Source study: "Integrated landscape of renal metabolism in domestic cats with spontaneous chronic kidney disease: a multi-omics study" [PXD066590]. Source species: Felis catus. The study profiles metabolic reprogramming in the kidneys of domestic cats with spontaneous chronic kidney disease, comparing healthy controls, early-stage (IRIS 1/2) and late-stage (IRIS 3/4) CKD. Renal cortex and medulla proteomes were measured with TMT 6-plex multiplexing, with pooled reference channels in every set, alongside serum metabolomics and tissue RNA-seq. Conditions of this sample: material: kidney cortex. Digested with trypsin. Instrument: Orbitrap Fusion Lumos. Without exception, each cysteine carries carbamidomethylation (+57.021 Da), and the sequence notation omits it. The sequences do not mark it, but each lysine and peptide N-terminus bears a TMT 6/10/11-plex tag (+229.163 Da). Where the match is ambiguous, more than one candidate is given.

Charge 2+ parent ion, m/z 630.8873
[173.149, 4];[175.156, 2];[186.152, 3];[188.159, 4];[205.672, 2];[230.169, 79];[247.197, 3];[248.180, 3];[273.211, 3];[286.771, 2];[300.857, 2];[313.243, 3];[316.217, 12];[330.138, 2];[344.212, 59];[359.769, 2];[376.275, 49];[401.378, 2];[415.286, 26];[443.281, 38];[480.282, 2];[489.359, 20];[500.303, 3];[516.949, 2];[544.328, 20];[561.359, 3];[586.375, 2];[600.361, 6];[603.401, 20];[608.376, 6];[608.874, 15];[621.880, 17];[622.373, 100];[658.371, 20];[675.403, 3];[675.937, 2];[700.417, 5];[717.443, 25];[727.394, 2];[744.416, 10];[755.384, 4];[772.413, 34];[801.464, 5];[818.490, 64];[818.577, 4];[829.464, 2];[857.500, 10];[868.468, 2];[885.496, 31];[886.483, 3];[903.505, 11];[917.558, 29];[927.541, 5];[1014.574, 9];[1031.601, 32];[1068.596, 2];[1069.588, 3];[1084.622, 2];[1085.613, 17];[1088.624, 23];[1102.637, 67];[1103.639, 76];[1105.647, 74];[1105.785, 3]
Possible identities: {"NVTNNLK": "very high, 99%"}
Chemical formula: C49[13C]8H99N13[15N]2O16 | Matched intensity: 63% | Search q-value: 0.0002 | Measured neutral mass: 1259.760 Da
Peaks accounted for: intact tag at 230.169, a1+ at 316.217, internal-TNN at 330.138, b1+ at 344.212, y1+ at 376.275, a2+ at 415.286, b2+ at 443.281, y2+ at 489.359, b3+ at 544.328, y3-NH3+ at 586.375, y3+ at 603.401, prec-H2O++ at 621.880, prec-NH3++ at 622.373, b4+ at 658.371, y4-NH3+ at 700.417, y4+ at 717.443, a5+ at 744.416, b5-NH3+ at 755.384, b5+ at 772.413, y5-NH3+ at 801.464, y5+ at 818.490, a6+ at 857.500, b6-NH3+ at 868.468, b6+ at 885.496, y6+ at 917.558